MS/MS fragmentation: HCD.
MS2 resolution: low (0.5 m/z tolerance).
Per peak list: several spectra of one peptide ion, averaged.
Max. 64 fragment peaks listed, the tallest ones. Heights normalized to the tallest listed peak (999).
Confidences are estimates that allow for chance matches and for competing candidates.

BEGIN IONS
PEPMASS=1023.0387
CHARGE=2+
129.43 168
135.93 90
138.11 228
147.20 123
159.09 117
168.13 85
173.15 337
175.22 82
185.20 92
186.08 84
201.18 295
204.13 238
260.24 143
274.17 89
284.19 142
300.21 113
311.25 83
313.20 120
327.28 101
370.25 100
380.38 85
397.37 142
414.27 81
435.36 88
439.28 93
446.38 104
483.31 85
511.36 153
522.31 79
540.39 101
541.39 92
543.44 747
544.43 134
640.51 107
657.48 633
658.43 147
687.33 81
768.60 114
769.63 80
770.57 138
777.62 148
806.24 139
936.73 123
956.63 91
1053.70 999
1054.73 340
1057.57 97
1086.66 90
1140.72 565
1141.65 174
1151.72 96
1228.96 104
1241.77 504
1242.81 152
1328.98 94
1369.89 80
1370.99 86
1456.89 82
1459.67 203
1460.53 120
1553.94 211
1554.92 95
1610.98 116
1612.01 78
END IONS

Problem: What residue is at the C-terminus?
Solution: K, that is, lysine.

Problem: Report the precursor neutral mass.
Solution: It is 2044.063 Da, since (m/z − 1.00728) × 2 gives that value.

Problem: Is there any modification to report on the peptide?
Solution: No.

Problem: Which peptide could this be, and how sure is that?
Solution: TVFSGPSQTSPWINPSVLK - 99%

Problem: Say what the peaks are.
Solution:
y1	147.20
imm(W)	159.09
a2	173.15
b2	201.18
y2	260.24
b4	435.36
y4	446.38
y5	543.44
y5 13C	544.43
y6-NH3	640.51
y6	657.48
y14-H2O(2+)	768.60
y7	770.57
y14(2+)	777.62
y15(2+)	806.24
y8	956.63
y9	1053.70
y9 13C	1054.73
y10	1140.72
y10 13C	1141.65
y11	1241.77
y11 13C	1242.81
y12	1369.89
y12 13C	1370.99
y13	1456.89
y14	1553.94
y14 13C	1554.92
y15	1610.98
y15 13C	1612.01

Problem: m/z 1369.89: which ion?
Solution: Ion: y12. m/z: 1369.89. Corresponds to the last 12 residues (QTSPWINPSVLK), charge 1+.